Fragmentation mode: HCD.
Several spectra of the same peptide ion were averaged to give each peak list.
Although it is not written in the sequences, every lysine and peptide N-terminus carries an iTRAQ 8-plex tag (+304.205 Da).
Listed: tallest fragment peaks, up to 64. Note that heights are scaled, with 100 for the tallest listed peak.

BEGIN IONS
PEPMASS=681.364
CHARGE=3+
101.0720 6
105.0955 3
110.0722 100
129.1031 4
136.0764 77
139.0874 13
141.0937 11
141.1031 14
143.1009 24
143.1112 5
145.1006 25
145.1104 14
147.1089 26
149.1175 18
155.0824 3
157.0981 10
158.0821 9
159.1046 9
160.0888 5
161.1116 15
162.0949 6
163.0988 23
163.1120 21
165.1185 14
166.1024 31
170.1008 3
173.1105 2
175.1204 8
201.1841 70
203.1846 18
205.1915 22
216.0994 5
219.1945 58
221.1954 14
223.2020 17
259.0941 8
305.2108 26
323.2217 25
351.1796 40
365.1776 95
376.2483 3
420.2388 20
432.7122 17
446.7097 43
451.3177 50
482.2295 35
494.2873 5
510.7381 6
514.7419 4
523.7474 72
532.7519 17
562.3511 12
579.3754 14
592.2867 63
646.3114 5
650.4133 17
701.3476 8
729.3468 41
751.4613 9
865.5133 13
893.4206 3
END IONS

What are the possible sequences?
1. DGDHYATLNTAQK (near certain, 99%)

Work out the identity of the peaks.
immonium H	110.0722
b_4 2+	365.1776
immonium Y	136.0764
b_7-H2O 2+	523.7474
b_3	592.2867
y_1	451.3177
b_5 2+	446.7097
b_4	729.3468
b_6 2+	482.2295
intact tag	305.2108
b_1	420.2388
b_7 2+	532.7519
y_3	650.4133
y_2	579.3754
y_5	865.5133
y_2-NH3	562.3511
y_4	751.4613
a_4	701.3476
immonium Q	101.0720
internal NT	216.0994
b_9 2+	646.3114

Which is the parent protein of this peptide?
Oligopeptidase A (prlC, P27298), residues 115 to 127.

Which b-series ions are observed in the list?
b1, b3, b4, b5, b6, b7 and b9.

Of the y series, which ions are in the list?
y1, y2, y3, y4 and y5.

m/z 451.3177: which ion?
You are looking at y_1 at m/z 451.3177, which corresponds to the last residue (K), charge 1+.